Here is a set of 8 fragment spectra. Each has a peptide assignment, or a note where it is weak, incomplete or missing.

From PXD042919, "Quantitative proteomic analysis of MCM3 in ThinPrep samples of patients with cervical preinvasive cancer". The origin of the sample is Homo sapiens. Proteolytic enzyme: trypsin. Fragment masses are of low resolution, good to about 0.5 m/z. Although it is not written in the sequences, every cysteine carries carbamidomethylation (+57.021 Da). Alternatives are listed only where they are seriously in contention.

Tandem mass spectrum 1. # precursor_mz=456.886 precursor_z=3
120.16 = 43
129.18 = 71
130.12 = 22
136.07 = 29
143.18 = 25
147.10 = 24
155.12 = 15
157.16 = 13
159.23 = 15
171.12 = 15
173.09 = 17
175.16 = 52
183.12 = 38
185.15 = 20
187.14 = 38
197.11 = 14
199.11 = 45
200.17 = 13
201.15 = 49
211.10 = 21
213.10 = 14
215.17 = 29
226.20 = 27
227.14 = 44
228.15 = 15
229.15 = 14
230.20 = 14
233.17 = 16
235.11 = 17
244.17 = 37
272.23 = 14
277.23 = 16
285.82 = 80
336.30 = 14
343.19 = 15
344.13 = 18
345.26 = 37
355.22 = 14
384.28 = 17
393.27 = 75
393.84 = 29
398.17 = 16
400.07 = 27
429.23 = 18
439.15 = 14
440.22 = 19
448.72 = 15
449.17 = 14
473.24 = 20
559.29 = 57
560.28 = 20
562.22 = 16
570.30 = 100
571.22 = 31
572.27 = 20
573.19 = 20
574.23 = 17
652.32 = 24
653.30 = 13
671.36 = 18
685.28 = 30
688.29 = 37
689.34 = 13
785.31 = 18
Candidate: GGGGGGGGGGGGRGPQAR - 55%; or another sequence or form - 45%
Peak identities:
175.16,y1
685.28,b12
157.16,y1-18
211.10,b4-18
439.15,b8-18
277.23,b10-18^2+
429.23,a8
285.82,y9^3+ or b10^2+
343.19,b6 or b12^2+
400.07,b7 or y15^3+

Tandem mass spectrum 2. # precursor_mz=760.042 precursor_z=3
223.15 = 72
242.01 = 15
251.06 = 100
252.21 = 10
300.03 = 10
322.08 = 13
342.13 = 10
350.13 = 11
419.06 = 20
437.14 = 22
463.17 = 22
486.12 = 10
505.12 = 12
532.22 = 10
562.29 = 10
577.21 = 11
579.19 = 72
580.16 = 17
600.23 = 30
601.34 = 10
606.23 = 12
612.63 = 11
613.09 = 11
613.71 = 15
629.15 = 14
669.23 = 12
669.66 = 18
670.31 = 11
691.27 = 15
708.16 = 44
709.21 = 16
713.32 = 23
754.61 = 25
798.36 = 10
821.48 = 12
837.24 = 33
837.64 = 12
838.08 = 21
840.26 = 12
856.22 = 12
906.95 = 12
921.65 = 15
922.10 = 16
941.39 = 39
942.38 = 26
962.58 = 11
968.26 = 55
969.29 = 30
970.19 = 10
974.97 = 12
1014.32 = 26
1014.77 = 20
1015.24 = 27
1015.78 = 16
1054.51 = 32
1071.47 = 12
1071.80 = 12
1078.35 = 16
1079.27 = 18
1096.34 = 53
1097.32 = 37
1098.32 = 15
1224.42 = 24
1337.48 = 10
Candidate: HLWYLLDLKQMEEPCRF - 99%
From protein: Glycodelin (PAEP, P09466) | Species: Homo sapiens
Peak identities:
322.08,y2
579.19,y4
708.16,y5
837.24,y6
968.26,y7
1096.34,y8
1224.42,y9
612.63,y9^2+
1337.48,y10
669.23,y10^2+
921.65,y14^2+
1014.32,y15^2+
1071.47,y16^2+
251.06,b2
437.14,b3
600.23,b4
713.32,b5
941.39,b7
1054.51,b8
1078.35,y8-18
223.15,a2
798.36,a6
419.06,y6^2+ or b3-18
580.16,y4 isotope
601.34,b4 isotope
709.21,y5 isotope
942.38,b7 isotope
969.29,y7 isotope
1097.32,y8 isotope

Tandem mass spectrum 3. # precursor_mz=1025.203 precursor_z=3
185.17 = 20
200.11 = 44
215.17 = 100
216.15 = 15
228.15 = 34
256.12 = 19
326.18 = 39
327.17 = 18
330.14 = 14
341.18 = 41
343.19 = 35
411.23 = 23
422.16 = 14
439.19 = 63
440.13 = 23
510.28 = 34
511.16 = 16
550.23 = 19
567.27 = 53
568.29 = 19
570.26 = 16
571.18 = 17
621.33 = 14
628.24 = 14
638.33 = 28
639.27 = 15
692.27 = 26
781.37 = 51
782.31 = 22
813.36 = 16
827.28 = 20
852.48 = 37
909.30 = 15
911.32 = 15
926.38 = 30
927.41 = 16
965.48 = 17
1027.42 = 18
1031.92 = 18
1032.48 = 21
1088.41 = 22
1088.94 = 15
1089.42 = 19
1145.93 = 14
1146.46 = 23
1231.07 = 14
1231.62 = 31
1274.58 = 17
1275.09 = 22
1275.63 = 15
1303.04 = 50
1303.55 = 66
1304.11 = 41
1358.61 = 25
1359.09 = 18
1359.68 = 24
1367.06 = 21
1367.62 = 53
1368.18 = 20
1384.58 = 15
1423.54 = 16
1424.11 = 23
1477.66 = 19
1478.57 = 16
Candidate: NLLQGSGLDLGAIYQRVEGFASQPEAALR - 99%
From protein: Protein mab-21-like 4 (MAB21L4, Q08AI8) | Species: Homo sapiens
Peak identities:
911.32,y16^2+
1032.48,y19^2+
1088.41,y20^2+
1231.62,y23^2+
1275.09,y24^2+
1303.55,y25^2+
1367.62,y26^2+
1424.11,y27^2+
228.15,b2
341.18,b3
200.11,a2
638.33,y6-18 or y12^2+
1145.93,b22^2+ or y21^2+

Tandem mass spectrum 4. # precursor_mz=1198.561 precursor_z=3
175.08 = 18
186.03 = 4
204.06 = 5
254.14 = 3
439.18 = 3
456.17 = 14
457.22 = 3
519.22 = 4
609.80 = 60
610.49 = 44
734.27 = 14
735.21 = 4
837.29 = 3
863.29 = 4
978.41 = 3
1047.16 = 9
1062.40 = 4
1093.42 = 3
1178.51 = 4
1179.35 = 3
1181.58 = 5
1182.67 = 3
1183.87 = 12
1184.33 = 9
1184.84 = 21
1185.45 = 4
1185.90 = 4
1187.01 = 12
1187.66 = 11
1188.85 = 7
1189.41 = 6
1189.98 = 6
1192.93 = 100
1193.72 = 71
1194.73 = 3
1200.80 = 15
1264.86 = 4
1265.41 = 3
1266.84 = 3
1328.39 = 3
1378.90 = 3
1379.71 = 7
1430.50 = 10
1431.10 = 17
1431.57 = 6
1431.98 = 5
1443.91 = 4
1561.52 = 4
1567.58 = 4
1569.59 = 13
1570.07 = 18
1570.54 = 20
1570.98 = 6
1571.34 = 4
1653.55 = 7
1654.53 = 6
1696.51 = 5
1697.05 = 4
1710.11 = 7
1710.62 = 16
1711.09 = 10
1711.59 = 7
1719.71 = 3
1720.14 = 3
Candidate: GQNRPGVQTQGQATGSAWVSSYDRQAESQSQER - 90%
From protein: Cornulin (CRNN, Q9UBG3) | Species: Homo sapiens
Peak identities:
175.08,y1
519.22,y4
734.27,y6
863.29,y7
1062.40,y9
609.80,y10^2+
978.41,y16^2+
1264.86,y23^2+
1570.07,y29^2+
1047.16,y29^3+
186.03,b2
456.17,b4
610.49,b6
837.29,b8
1567.58,b16
1266.84,b24^2+
1431.10,b27^2+
1710.62,b32^2+
439.18,b4-17
1192.93,prec-18^3+
457.22,b4 isotope
735.21,y6 isotope

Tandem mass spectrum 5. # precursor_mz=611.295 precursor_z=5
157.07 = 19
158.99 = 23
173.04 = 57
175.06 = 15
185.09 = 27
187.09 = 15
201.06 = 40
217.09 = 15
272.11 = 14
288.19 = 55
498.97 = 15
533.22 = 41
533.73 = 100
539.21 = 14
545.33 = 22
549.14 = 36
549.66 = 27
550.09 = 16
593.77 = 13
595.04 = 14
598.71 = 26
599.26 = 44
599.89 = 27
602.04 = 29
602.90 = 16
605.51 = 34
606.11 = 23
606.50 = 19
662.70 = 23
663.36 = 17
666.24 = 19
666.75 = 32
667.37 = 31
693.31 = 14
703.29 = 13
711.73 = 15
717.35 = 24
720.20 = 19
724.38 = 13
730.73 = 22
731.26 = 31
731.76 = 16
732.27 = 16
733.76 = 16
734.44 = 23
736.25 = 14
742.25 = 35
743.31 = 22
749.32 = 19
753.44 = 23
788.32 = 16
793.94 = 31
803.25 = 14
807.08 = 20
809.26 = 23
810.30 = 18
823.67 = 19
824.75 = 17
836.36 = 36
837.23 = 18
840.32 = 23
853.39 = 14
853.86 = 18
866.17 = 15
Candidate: AEAESWYQTKYEELQVTAGRHGDDLR - 90%
Peak identities:
175.06,y1
288.19,y2
498.97,y9^2+
793.94,y20^3+
201.06,b2
272.11,b3
157.07,y1-18
173.04,a2
158.99,immonium W

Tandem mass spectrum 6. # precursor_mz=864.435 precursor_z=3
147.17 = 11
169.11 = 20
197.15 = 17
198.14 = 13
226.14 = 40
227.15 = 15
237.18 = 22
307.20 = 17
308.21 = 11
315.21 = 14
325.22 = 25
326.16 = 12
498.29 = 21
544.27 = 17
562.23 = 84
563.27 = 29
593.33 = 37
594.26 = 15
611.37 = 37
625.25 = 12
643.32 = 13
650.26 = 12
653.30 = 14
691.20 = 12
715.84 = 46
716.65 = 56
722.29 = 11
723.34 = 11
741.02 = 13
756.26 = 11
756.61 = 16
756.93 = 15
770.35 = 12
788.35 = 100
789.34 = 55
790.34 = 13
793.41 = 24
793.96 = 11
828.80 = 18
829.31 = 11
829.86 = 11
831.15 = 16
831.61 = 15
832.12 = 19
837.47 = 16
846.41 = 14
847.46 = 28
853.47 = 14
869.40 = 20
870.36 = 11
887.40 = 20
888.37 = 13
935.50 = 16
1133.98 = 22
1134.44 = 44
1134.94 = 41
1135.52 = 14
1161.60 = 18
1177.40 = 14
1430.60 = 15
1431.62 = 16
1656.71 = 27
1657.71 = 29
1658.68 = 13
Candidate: VPQPGNTKIPEPGCTKVPEPGCTK - 90%
From protein: Small proline-rich protein 3 (SPRR3, Q9UBC9) | Species: Homo sapiens
Peak identities:
147.17,y1
562.23,y5
691.20,y6
788.35,y7
887.40,y8
1430.60,y13
715.84,y13^2+
1656.71,y15
828.80,y15^2+
1134.44,y21^2+
756.61,y21^3+
831.61,y23^3+
197.15,b2
325.22,b3
593.33,b6
935.50,b9
1161.60,b11
544.27,y5-18
770.35,y7-18
869.40,y8-18
307.20,b3-18
169.11,a2
563.27,y5 isotope
594.26,b6 isotope
789.34,y7 isotope
888.37,y8 isotope
1431.62,y13 isotope
1657.71,y15 isotope

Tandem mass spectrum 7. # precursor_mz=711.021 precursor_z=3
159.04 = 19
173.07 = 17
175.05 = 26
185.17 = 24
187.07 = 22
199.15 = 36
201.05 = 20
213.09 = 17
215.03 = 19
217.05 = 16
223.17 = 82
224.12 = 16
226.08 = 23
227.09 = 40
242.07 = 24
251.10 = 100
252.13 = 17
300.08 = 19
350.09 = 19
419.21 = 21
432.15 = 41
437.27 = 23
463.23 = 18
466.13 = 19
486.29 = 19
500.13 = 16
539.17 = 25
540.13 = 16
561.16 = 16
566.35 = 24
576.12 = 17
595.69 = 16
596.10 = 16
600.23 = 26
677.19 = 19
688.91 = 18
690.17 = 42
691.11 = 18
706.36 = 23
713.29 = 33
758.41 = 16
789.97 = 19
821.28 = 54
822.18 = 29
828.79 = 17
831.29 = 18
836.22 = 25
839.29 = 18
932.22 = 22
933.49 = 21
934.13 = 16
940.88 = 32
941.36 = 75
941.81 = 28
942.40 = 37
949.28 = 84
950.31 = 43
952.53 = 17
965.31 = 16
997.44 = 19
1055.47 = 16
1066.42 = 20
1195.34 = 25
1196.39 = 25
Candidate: HLWYLLDLKQMEEPCR - 99%
From protein: Glycodelin (PAEP, P09466) | Species: Homo sapiens
Peak identities:
175.05,y1
432.15,y3
561.16,y4
690.17,y5
821.28,y6
949.28,y7
539.17,y8^2+
595.69,y9^2+
940.88,y14^2+
997.44,y15^2+
251.10,b2
437.27,b3
600.23,b4
713.29,b5
419.21,b3-18
223.17,a2
159.04,immonium W
691.11,y5 isotope
822.18,y6 isotope
950.31,y7 isotope

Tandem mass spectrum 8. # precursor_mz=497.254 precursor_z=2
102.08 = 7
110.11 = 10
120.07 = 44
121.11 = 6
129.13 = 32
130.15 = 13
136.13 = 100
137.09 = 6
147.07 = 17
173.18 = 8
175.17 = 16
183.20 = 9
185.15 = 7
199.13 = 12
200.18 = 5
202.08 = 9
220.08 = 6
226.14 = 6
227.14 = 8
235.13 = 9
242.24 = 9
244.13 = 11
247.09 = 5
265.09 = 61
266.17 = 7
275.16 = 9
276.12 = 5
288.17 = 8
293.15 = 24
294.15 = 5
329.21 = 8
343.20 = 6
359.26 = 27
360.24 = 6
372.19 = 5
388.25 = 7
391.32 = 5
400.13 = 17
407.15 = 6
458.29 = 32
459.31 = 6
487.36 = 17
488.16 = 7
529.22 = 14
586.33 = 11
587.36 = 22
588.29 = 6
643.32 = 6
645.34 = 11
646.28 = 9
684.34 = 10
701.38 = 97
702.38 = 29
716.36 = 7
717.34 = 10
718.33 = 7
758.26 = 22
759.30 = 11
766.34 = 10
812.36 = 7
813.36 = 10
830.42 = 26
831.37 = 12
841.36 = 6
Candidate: YENEVALR - 99%
From protein: Keratin, type I cytoskeletal 10 (KRT10, P13645) | Species: Homo sapiens
Peak identities:
175.17,y1
288.17,y2
359.26,y3
458.29,y4
587.36,y5
701.38,y6
830.42,y7
293.15,b2
407.15,b3
684.34,y6-17
812.36,y7-18
275.16,b2-18
265.09,a2
360.24,y3 isotope
459.31,y4 isotope
588.29,y5 isotope
702.38,y6 isotope
831.37,y7 isotope